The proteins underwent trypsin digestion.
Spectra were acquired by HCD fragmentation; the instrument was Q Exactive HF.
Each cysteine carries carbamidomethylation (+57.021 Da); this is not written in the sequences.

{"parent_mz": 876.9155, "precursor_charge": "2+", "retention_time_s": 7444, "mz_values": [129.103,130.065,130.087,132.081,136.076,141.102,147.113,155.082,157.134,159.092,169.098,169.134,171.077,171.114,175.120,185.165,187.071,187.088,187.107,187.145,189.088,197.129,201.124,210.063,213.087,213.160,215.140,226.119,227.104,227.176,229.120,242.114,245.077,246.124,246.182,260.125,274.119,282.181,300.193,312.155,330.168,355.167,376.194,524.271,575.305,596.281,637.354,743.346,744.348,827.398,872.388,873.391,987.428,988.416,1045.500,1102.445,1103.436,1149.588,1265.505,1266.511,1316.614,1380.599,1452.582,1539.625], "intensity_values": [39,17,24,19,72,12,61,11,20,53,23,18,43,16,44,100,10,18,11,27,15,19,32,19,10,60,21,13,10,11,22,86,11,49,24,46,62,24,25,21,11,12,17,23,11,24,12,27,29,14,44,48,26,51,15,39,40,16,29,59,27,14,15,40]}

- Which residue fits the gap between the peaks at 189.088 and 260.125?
  A gap of 71.037 fits alanine (A), residue mass 71.037.

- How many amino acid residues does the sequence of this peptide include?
  The peptide has 15 residues.

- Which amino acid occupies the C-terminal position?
  Lysine (K)

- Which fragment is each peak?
  y1+ at 147.11; y2+ at 246.18; y4+ at 524.27; y5+ at 637.35; y8+ at 1045.50; y11+ at 1380.60; b2+ at 189.09; b3+ at 260.13; y1-H2O+ at 129.10; y1-NH3+ at 130.09; y11-CH4SO+ at 1316.61; b2-H2O+ at 171.08; b3-H2O+ at 242.11; imm(Y) at 136.08

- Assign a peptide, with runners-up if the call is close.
    TSAITSM[+15.9949]MNYLYDVK - high

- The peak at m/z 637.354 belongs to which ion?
  The ion y5+ accounts for m/z 637.354: the last 5 residues (LYDVK), charge 1+.

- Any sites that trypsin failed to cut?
  No missed sites.

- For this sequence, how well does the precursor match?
  Against the calculated m/z of 876.9128, the error is +3.1 ppm.

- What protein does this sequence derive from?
  G domain-containing protein (C18B2.5, H2KYV3, Caenorhabditis elegans), residues 480 to 494.